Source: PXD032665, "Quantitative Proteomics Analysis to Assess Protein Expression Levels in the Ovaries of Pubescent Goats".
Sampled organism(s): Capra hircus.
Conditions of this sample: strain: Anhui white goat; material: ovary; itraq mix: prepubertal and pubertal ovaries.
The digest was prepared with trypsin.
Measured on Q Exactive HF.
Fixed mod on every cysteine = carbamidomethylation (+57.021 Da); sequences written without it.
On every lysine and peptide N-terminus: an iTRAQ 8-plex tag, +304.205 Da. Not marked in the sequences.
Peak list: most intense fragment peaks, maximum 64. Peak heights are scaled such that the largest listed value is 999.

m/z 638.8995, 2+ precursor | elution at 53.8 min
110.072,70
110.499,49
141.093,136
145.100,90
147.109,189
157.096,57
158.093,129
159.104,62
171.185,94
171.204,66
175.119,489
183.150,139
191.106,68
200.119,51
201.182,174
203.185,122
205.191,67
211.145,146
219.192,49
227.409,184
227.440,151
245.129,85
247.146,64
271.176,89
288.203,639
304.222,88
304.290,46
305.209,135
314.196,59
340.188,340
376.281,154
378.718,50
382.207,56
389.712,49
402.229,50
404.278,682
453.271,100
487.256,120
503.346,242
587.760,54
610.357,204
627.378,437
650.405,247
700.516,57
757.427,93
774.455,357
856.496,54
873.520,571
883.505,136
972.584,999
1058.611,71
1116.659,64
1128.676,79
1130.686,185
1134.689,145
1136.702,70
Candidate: VVFPLELR (prob. 0.95)
Mods: only the fixed ones; Formula: C54[13C]7H101N14[15N]O14; Calculated monoisotopic mass: 1275.7858 Da; Error: -1.0 ppm; Share of listed intensity explained: 58%; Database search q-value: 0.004; Measured neutral mass: 1275.784 Da
Peak labels: y1-NH3 at 158.09; y1 at 175.12; PL-CO internal at 183.15; PL internal at 211.15; FP internal at 245.13; VF internal at 247.15; y2-NH3 at 271.18; y2 at 288.20; y5^2 at 314.20; PLE internal at 340.19; a1 at 376.28; y6-H2O^2 at 378.72; b1 at 404.28; PLEL internal at 453.27; FPLE internal at 487.26; b2 at 503.35; y5-NH3 at 610.36; y5 at 627.38; b3 at 650.41; y6-NH3 at 757.43; y6 at 774.46; y7-NH3 at 856.50; y7 at 873.52